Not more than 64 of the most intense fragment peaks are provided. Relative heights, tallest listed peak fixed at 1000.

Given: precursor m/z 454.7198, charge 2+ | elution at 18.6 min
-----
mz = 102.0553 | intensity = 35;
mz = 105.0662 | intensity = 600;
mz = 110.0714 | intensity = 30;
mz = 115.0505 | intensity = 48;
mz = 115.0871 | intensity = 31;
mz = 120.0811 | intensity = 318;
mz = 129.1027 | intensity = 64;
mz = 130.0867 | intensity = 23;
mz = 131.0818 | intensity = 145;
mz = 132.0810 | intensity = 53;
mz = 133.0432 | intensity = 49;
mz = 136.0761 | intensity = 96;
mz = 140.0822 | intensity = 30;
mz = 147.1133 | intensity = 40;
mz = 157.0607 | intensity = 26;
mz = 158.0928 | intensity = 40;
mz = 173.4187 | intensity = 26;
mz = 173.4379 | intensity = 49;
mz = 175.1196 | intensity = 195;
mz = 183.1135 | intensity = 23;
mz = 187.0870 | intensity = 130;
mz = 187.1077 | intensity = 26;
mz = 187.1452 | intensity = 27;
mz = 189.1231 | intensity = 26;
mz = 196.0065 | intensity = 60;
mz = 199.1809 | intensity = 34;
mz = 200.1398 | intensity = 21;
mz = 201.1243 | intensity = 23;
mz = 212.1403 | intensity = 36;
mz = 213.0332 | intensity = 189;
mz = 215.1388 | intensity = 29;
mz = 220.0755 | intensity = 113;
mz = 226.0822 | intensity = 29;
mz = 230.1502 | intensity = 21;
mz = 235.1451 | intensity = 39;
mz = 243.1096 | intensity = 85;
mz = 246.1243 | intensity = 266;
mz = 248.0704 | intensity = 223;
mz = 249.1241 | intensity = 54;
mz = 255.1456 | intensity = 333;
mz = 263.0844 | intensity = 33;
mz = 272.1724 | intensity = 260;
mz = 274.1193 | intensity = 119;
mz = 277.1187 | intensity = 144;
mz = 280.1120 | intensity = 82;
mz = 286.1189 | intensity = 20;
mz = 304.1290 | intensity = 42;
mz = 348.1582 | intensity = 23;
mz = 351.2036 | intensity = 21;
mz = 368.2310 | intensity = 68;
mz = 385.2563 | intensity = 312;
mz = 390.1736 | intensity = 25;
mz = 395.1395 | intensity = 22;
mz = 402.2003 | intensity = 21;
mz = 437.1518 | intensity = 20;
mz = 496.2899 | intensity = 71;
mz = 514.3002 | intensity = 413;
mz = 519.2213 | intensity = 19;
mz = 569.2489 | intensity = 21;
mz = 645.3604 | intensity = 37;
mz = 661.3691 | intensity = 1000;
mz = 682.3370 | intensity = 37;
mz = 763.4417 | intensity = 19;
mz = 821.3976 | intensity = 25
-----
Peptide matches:
#1 SC[+57.0215]FELPR [confident, 99%]
Calculated monoisotopic mass: 907.4222 Da; Intensity explained: 57%; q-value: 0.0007; Stretches of unproven order: none
Fragment annotation: y5 661.3691, y4 514.3002, y2-17 255.1456, F immonium 120.0811, y3 385.2563, y2 272.1724, b2 248.0704, y1 175.1196, int. FE 277.1187, a2 220.0755, y4-18 496.2899, y3-17 368.2310, int. FE-28 249.1241, C(cam) immonium 133.0432, y1-17 158.0928, E immonium 102.0553, y6 821.3976, b3 395.1395, y6-18^2 402.2003, int. C[+57.0215]FE 437.1518

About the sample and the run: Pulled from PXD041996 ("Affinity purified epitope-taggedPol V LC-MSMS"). The sample analysed here came from Arabidopsis thaliana. The protease used was trypsin. The instrument in this experiment was Q Exactive; ions were fragmented by HCD.